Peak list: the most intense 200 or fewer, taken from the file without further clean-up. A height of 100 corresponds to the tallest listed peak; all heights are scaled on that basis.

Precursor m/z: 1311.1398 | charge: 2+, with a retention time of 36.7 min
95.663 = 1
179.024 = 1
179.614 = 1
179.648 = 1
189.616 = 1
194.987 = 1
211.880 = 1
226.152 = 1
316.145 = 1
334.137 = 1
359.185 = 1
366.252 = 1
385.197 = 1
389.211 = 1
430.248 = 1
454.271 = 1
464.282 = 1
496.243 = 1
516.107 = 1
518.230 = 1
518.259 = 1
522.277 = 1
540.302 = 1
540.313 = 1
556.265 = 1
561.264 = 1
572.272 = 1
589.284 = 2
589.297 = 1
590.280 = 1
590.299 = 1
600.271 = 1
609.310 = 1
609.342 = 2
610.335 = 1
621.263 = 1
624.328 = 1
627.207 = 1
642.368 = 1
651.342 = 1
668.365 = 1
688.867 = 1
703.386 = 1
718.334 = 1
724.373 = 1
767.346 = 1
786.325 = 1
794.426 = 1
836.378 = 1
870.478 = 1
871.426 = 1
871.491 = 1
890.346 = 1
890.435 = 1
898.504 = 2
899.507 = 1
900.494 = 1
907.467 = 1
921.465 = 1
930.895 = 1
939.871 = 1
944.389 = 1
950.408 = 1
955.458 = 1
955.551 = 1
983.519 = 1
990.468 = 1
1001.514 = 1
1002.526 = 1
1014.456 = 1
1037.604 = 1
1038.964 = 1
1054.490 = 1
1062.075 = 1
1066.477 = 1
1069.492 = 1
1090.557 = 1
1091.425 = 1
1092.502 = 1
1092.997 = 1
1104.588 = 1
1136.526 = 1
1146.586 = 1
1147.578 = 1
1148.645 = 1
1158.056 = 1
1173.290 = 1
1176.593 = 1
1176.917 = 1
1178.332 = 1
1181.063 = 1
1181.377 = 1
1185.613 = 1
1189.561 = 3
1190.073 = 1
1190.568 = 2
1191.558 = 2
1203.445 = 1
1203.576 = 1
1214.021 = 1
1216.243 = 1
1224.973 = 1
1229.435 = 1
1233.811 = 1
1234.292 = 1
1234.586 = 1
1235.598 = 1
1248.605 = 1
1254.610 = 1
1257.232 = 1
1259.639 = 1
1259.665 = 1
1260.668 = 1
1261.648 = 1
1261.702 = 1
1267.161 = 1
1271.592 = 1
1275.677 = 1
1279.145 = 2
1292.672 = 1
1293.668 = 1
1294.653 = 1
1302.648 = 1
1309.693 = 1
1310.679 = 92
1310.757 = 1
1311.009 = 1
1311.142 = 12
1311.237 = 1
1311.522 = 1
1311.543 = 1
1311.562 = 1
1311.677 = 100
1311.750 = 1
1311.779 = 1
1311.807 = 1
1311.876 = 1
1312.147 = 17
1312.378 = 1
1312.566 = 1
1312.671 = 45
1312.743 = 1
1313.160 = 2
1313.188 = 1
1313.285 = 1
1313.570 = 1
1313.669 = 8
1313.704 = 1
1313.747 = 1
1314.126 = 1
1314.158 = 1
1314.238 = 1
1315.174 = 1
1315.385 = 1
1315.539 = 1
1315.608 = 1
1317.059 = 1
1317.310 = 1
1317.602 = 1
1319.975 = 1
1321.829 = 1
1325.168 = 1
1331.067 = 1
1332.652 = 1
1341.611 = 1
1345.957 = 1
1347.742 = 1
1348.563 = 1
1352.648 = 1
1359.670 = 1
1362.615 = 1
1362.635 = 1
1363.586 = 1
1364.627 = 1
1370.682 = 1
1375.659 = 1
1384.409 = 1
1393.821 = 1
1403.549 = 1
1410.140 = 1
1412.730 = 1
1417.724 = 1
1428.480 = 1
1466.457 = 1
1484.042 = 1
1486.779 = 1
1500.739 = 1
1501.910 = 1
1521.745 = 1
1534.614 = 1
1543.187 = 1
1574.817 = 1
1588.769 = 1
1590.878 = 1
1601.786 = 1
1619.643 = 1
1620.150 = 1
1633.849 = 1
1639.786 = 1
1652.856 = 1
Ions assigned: 496.243 [y4]; 609.342 [y5 +L]; 724.373 [y6 +D]; 1234.586 [y10]; 1362.635 [y11 +Q]; 1254.610 [y21++]; 540.302 [b5]; 668.365 [b6 +Q]; 983.519 [b9 +SLD]; 1146.586 [b10 +Y]; 1259.639 [b11 +I]; 1486.779 [b13 +QV]; 1633.849 [b14 +M(ox)]; 1189.561 [b20++]; 651.342 [b6-NH3]; 1370.682 [b12-NH3]; 1181.063 [b20-NH3++]; 1279.145 [precursor-CH4SO++]; 1302.648 [precursor-NH3++]; 1311.142 [precursor++]; 1235.598 [y10 isotope]
Best match: IPELSQSLDYIQVM(ox)TYDLHDPK
Match confidence: fairly high, 90%
Elemental formula: C117H181N27O39S | Monoisotopic mass: 2620.2731 Da | Precursor error: -3.1 ppm | Intensity explained: 7% | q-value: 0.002

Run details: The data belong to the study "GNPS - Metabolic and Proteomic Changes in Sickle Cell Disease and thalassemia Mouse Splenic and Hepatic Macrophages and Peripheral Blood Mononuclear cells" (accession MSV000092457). The analysed material came from Mus musculus. The study asks how macrophage metabolism and proteome are reprogrammed in two mouse models of beta-globin disorders: Berkeley sickle cell mice (Berk-ss) and beta-thalassemia mice (Hbbth3/+). Both are compared with background C57BL6/J mice. Spleen macrophages, liver macrophages and peripheral blood mononuclear cells were profiled by metabolomics and proteomics. Experimental condition: material: spleen macrophages; health: beta-thalassemia; genotype: Hbbth3/+ (heterozygous beta1/beta2 globin deletion). Protease for the digest: trypsin. Instrument: timsTOF Pro 2.